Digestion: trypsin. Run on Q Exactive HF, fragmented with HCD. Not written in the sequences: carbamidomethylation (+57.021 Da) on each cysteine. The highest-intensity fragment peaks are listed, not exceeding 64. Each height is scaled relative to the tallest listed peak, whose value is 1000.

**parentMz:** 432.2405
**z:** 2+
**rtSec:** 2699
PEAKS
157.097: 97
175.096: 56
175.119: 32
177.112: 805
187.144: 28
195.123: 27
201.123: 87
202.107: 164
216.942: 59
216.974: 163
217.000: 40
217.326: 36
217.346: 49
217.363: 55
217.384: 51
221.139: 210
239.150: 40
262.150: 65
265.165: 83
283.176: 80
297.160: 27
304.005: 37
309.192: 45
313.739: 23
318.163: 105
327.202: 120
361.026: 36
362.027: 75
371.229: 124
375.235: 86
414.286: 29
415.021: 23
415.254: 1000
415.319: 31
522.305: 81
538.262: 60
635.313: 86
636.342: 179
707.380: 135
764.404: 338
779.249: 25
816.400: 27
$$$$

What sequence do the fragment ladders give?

Precursor record: m/z 432.2405 | charge 2+ | neutral mass 862.466 Da.

y ladder from the C-terminus, baseline water + proton = 19.018:
y1 175.119: +156.101 = R
y2 262.150: +87.031 = S
y3 375.235: +113.085 = L/I
y4 522.305: +147.070 = F
y5 636.342: +114.037 = N
y6 707.380: +71.038 = A
y7 764.404: +57.024 = G
Last y ion to whole peptide (MH+): 99.07 = V

For the matched peptide, VGANFLSR, the calculated mass is 862.466 Da. Note that the steps do not separate L from I.

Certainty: secure, 99%
Assigned peaks: [(157.097, "b2"), (175.119, "y1"), (262.150, "y2"), (375.235, "y3"), (522.305, "y4"), (636.342, "y5"), (707.380, "y6"), (764.404, "y7")]